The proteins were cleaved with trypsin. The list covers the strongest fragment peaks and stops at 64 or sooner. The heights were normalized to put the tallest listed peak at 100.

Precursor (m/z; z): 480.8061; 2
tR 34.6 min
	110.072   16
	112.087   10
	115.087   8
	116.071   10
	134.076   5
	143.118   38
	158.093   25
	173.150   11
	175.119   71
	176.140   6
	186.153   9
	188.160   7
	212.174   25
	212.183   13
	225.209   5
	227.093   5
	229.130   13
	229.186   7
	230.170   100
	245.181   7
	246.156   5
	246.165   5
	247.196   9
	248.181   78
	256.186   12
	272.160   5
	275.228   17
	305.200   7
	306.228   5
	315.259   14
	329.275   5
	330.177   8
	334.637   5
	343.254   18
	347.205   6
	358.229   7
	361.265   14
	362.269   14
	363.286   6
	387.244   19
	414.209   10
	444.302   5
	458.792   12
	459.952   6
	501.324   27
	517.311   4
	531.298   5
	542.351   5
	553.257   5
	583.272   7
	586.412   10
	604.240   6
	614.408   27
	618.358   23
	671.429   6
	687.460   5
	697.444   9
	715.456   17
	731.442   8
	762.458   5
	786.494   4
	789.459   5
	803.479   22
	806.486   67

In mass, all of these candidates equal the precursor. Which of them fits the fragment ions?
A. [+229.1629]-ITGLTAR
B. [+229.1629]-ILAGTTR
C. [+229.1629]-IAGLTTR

A fits best. Ion matches (b and y): 11 for A, 4 for B and 4 for C.

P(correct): 99%
What each peak is:
* 230.170 = tag ion
* 175.119 = y_1
* 501.324 = b_3
* 614.408 = b_4
* 158.093 = y_1-17
* 618.358 = y_6
* 343.254 = b_1
* 715.456 = b_5
* 315.259 = a_1
* 229.130 = y_2-17
* 586.412 = a_4
* 112.087 = immonium R-17
* 697.444 = b_5-18
* 330.177 = y_3-17
* 347.205 = y_3
* 687.460 = a_5
* 272.160 = internal TGL
* 444.302 = b_2
* 246.156 = y_2
* 517.311 = y_5
* 786.494 = b_6